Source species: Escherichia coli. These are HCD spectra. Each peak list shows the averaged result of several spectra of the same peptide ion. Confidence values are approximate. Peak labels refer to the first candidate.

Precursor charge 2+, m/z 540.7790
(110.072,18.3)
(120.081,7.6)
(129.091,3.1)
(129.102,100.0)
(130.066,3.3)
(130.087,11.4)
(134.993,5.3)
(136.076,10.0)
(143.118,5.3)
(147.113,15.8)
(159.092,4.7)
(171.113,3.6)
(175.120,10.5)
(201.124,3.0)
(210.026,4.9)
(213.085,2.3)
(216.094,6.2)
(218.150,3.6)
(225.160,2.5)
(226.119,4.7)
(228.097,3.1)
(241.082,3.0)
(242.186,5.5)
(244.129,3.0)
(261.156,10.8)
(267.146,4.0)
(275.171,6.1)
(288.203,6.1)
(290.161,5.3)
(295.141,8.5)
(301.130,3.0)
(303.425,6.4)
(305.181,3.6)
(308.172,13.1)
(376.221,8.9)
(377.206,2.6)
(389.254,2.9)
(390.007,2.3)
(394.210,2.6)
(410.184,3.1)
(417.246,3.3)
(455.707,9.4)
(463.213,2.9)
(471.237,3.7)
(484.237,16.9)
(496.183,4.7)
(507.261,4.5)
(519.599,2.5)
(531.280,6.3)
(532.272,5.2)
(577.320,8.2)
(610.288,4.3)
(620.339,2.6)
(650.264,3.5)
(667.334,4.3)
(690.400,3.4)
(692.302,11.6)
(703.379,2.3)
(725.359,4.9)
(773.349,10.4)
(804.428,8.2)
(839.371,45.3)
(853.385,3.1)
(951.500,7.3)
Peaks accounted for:
120.081 → F immonium
175.120 → y1
225.160 → b2-NH3
242.186 → b2
288.203 → y2
389.254 → b3
417.246 → y3
484.237 → y7++
532.272 → y4
692.302 → y5
839.371 → y6
Assignment: LKFC[+57.0215]DELR (confidence 99%)
Chemical formula: C47H77N13O14S
Calculated mass: 1079.5434 Da
Explained intensity: 23%
Backbone bonds with an ion: 7 of 7
From protein: Recombination-associated protein RdgC (rdgC, P36767)
Location: 253-260
Residues whose order the peaks leave open: none